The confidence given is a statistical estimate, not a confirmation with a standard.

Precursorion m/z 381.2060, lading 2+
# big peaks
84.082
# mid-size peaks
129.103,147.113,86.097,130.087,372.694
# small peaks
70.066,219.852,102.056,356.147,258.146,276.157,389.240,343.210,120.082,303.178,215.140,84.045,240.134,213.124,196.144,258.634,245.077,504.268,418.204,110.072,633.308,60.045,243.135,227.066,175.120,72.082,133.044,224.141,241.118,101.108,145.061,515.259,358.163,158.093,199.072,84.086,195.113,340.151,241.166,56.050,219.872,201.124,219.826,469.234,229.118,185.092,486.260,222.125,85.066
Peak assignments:
* 147.113 = y1 +K
* 276.157 = y2 +E
* 389.240 = y3 +L
* 504.268 = y4 +D
* 201.124 = b2 +IS
* 258.146 = b3 +G
* 486.260 = b5 +DL
* 129.103 = y1-H2O
* 130.087 = y1-NH3
* 240.134 = b3-H2O
* 372.694 = precursor-NH3++
* 340.151 = DLE-H2O internal
* 358.163 = DLE internal
* 60.045 = imm. S
* 84.045 = imm. E-H2O
* 84.082 = imm. K-NH3
* 86.097 = imm. L/I
* 101.108 = imm. K
* 102.056 = imm. E
Candidates, best first:
- ISGDLEK: 40%
- SGIDLEK: 15%
The fragments do not clearly separate these candidates.
Precursor neutral mass: 760.397 Da

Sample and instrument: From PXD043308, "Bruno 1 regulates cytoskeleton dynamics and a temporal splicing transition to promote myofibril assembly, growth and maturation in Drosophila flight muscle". Source species: Drosophila melanogaster. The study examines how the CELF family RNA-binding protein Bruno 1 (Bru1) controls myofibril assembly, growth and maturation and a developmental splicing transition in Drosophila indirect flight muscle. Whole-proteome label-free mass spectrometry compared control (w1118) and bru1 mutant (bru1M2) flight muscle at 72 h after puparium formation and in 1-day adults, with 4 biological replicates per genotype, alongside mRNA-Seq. Conditions of this sample: material: flight muscle. The proteins underwent trypsin digestion. For these measurements the instrument was Q Exactive HF and fragmentation was done by HCD.